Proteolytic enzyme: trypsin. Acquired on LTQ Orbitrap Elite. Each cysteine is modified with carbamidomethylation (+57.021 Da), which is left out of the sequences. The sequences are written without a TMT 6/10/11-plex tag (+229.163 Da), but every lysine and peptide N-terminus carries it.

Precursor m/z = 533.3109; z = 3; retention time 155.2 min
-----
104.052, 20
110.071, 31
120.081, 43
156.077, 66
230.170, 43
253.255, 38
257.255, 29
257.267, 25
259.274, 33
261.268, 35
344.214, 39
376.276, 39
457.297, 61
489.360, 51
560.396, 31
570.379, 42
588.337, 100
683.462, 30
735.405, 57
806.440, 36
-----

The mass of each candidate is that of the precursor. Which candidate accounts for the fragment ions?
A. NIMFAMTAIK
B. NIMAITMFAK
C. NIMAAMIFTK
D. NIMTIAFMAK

A

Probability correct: 99%
Peak identities:
m/z 588.337: b3+
m/z 457.297: b2+
m/z 735.405: b4+
m/z 489.360: y2+
m/z 120.081: imm(F)
m/z 230.170: cleaved tag
m/z 344.214: b1+
m/z 376.276: y1+
m/z 806.440: b5+
m/z 560.396: y3+
m/z 104.052: imm(M)